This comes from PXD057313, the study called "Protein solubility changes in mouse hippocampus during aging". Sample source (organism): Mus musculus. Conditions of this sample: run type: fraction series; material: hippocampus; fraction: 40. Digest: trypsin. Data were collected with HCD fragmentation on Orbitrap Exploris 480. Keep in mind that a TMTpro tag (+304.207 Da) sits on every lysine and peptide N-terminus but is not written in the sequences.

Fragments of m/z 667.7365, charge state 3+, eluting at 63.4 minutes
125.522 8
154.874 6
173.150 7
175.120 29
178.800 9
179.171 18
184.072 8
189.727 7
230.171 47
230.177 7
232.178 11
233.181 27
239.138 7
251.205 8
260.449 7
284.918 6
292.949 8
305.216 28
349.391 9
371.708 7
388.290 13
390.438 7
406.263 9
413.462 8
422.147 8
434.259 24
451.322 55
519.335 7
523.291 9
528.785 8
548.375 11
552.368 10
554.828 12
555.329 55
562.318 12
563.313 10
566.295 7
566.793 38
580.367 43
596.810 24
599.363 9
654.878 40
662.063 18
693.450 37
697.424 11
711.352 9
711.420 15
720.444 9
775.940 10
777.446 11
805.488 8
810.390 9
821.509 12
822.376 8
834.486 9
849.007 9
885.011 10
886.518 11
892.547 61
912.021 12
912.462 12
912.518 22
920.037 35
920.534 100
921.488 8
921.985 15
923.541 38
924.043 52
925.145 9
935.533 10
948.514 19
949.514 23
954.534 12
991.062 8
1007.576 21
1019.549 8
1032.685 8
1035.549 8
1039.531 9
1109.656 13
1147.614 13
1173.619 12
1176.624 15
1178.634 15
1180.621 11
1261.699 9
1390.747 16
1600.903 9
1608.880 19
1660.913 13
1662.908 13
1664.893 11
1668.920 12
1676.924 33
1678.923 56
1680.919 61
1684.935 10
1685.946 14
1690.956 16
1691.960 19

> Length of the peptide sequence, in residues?
Residue count: 9.

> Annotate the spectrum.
{"451.322": "y(1) +K", "580.367": "y(2) +E", "693.450": "y(3) +L", "821.509": "y(4) +Q", "892.547": "y(5) +A", "1007.576": "y(6) +D", "720.444": "y(7)++ +K", "434.259": "b(1) +E", "562.318": "b(2) +Q", "1109.656": "b(4) +KD", "555.329": "b(4)++", "654.878": "b(6)++ +AQ", "711.420": "b(7)++ +L", "775.940": "b(8)++ +E", "406.263": "a(1)", "662.063": "prec-NH3+++", "305.216": "cleaved tag"}

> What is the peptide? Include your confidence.
EQKDAQLEK
Match probability: 99%
Other candidates: none found

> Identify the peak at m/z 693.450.
The ion y(3) accounts for m/z 693.450: the last 3 residues (LEK), charge 1+.

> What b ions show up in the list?
b1, b2, b4, b6, b7 and b8.

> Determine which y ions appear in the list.
y1, y2, y3, y4, y5, y6 and y7.